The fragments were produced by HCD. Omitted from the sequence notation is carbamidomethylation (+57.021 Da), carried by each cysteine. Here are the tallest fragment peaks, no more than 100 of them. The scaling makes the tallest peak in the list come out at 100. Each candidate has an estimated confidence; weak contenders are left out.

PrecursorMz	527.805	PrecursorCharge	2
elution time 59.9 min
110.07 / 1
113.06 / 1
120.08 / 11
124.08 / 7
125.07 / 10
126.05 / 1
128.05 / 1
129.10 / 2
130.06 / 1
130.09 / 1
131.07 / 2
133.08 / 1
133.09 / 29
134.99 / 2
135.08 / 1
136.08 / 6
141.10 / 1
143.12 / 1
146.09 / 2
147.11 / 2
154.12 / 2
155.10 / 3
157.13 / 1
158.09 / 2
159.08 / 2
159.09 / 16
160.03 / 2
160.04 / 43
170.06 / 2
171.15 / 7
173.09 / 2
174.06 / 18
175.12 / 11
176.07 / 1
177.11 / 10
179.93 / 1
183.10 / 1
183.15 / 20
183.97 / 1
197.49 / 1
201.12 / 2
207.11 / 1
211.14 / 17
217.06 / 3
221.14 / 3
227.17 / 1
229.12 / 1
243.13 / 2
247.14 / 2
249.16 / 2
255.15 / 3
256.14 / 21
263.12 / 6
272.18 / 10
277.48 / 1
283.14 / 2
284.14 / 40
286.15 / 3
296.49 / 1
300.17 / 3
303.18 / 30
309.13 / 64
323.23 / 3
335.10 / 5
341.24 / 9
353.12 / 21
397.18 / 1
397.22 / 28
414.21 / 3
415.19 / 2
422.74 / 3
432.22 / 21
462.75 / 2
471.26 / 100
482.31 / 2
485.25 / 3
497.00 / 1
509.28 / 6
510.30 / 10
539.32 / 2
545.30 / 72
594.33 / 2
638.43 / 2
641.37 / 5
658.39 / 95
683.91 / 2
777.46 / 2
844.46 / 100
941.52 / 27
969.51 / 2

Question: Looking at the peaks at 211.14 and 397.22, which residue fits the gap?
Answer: Gap 186.08: tryptophan (W), residue mass 186.08.

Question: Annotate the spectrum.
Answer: 175.12 y1, 303.18 y2, 432.22 y3, 545.30 y4, 658.39 y5, 844.46 y6, 422.74 y6 2+, 941.52 y7, 471.26 y7 2+, 211.14 b2, 397.22 b3, 510.30 b4, 158.09 y1-NH3, 286.15 y2-NH3, 415.19 y3-NH3, 462.75 y7-NH3 2+, 183.15 a2, 482.31 a4, 227.17 internal-LL, 243.13 internal-LE, 256.14 internal-PW-CO, 272.18 internal-WL-CO, 284.14 internal-PW, 300.17 internal-WL, 159.09 immonium W

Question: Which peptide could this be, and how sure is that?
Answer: {"LPWLLEQR": "99%"}

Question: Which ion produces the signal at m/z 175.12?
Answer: It is y1 at m/z 175.12: the last residue (R), charge 1+.

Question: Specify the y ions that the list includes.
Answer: y1, y2, y3, y4, y5, y6 and y7.

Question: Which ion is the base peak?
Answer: m/z: 844.46 | Ion: y6 | Description: the last 6 residues (WLLEQR), charge 1+

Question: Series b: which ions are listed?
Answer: b2, b3 and b4.